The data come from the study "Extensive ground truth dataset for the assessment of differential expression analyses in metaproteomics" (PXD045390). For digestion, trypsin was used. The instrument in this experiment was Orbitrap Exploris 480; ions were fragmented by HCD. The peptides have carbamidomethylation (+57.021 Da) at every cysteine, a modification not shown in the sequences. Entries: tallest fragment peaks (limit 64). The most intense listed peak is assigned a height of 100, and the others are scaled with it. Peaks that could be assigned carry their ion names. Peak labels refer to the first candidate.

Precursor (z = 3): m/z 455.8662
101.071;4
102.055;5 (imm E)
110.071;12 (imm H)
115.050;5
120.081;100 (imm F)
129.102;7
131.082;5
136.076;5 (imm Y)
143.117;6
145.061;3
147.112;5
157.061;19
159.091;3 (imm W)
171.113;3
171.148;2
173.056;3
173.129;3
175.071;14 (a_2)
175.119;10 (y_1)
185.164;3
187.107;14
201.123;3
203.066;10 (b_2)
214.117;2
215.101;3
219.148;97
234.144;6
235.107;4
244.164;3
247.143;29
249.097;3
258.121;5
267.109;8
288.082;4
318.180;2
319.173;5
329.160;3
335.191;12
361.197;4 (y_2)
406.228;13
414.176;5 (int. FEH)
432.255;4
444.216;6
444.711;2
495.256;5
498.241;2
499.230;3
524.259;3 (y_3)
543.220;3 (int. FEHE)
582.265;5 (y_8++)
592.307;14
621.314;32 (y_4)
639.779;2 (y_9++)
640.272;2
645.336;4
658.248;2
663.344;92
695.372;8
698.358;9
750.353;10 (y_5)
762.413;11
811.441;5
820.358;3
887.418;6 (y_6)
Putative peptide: SDFEHEPYWR
P(correct): 99%
Other candidates: -
PTMs: none; Precursor mass error: -1.3 ppm; Matched intensity: 33%; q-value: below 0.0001; Measured neutral mass: 1364.577 Da
Likely interfering peptide: FVAWATSK (2+, m/z 455.25): 147.112 [y_1]; 234.144 [y_2]; 247.143 [b_2]; 318.180 [b_3]; 335.191 [y_3]; 406.228 [y_4]; 592.307 [y_5]; 663.344 [y_6]; 762.413 [y_7]